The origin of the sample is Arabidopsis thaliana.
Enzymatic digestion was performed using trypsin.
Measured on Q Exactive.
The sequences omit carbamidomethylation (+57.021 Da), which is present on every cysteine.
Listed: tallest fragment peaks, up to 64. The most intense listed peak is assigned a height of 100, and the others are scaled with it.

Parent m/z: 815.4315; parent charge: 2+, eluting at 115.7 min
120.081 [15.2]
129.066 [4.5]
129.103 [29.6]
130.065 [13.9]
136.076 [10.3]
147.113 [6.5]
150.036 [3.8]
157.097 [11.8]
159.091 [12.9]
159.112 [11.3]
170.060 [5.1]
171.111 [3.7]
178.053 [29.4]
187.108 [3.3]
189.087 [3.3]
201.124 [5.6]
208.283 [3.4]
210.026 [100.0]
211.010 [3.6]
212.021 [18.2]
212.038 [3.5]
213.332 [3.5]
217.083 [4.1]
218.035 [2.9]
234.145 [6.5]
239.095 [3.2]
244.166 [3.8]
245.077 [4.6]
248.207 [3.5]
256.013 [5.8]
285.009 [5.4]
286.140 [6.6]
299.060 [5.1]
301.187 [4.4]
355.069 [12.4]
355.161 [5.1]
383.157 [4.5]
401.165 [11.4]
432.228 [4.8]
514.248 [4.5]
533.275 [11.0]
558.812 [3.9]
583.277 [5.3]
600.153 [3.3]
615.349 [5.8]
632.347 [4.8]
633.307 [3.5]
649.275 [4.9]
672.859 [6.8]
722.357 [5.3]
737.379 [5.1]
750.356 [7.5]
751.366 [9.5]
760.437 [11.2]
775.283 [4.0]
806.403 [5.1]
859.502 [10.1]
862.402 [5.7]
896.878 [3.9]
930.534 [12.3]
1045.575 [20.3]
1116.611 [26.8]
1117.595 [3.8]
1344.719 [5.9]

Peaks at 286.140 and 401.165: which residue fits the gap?
The residue mass of aspartate (D) is 115.027, which matches the gap of 115.025.

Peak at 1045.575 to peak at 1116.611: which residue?
Gap 71.036: alanine (A), residue mass 71.037.

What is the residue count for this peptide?
16 residues long.

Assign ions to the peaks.
129.103 a2, 147.113 y1, 157.097 b2, 244.166 y2, 286.140 b3, 301.187 y3, 383.157 b4-H2O, 401.165 b4, 432.228 y4, 514.248 b5, 533.275 y5, 558.812 y11++, 615.349 y12++, 632.347 y6, 672.859 y13++, 737.379 y14++, 760.437 y7, 859.502 y8, 930.534 y9, 1045.575 y10, 1116.611 y11, 1344.719 y13

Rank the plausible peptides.
GVEDLADAVKVTMGPK (very high)